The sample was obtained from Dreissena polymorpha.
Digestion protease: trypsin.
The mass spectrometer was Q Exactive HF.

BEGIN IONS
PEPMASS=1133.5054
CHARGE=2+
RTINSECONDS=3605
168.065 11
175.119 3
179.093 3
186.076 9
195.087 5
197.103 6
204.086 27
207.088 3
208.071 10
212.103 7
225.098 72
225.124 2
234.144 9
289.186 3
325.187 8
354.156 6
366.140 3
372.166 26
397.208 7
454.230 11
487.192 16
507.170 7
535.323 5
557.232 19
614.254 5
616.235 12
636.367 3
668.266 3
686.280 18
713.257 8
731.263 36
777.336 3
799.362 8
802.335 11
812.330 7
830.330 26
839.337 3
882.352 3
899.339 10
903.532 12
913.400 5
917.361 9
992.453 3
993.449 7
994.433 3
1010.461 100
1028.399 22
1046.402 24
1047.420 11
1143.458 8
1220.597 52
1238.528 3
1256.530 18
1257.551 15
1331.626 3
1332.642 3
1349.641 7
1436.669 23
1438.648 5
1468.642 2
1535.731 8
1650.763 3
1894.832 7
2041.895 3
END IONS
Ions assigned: 1010.461 y8 | 225.098 b2 | 1220.597 y10 | 731.263 b6 | 830.330 b7 | 372.166 b3 | 1046.402 b9 | 1436.669 y12 | 1028.399 b9-H2O | 557.232 y4 | 686.280 y5 | 1256.530 b11 | 487.192 b4 | 616.235 b5 | 454.230 internal PNIE | 802.335 a7 | 917.361 b8 | 234.144 y2 | 325.187 internal IPN | 1143.458 b10 | 799.362 y6 | 1535.731 y13 | 713.257 b6-H2O | 507.170 internal FDED | 1349.641 y11 | 212.103 internal PN | 397.208 y3 | 1894.832 y16 | 197.103 a2 | 354.156 b3-H2O | 535.323 internal PIPNI | 913.400 y7 | 992.453 y8-H2O | 2041.895 y17 | 1238.528 b11-H2O | 1650.763 y14 | 668.266 y5-H2O | 207.088 b2-H2O | 1331.626 y11-H2O
What it could be:
1) SHFDEDVSEPIPNIEC(+57.02)YSK (confidence 99%)
Elemental formula: C98H144N24O36S; Calculated mass: 2264.9896 Da; Share of listed intensity explained: 79%; Backbone bonds with an ion: 16 of 18; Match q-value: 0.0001; Measured neutral mass: 2264.996 Da; Residues whose order the peaks leave open: S1-H2, S18-K19